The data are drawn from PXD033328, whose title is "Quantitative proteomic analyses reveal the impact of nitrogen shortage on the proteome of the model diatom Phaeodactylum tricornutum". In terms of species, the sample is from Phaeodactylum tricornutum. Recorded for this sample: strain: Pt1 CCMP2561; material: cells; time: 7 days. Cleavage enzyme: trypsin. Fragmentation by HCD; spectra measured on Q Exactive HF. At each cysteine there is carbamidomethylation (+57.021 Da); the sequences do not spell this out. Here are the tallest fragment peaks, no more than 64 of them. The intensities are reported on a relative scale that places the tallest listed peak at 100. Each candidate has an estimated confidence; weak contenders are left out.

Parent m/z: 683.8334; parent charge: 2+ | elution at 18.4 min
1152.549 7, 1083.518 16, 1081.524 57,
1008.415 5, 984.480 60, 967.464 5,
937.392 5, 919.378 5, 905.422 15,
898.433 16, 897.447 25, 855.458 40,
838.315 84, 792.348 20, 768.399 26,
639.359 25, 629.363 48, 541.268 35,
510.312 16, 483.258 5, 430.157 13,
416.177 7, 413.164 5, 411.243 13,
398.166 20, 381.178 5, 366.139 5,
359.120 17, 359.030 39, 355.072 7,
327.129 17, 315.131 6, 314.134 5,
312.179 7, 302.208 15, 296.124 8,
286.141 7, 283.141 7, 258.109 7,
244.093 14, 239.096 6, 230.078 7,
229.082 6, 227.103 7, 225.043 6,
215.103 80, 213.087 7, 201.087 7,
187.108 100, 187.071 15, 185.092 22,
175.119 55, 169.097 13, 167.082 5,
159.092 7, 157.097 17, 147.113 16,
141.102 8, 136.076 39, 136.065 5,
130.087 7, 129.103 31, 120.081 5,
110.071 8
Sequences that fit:
#1 DVAPSEEEVVHR (99%)
Mods: none
Formula: C57H91N17O22
Precursor error: -0.2 ppm
Share of listed intensity explained: 50%
Backbone bonds with an ion: 10 of 11
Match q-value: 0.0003
Protein's organism: Phaeodactylum tricornutum
Neutral mass: 1365.652 Da
Residues whose order the peaks leave open: D1-V2
Peak labels: 175.12: y1+ | 312.18: y2+ | 411.24: y3+ | 510.31: y4+ | 639.36: y5+ | 768.40: y6+ | 897.45: y7+ | 984.48: y8+ | 1081.52: y9+ | 541.27: y9++ | 1152.55: y10+ | 215.10: b2+ | 286.14: b3+ | 967.46: y8-NH3+ | 187.11: a2+ | 141.10: internal-AP-CO | 157.10: internal-PS-CO | 167.08: internal-PS-H2O | 169.10: internal-AP | 185.09: internal-PS | 296.12: internal-PSE-H2O | 314.13: internal-PSE | 110.07: imm H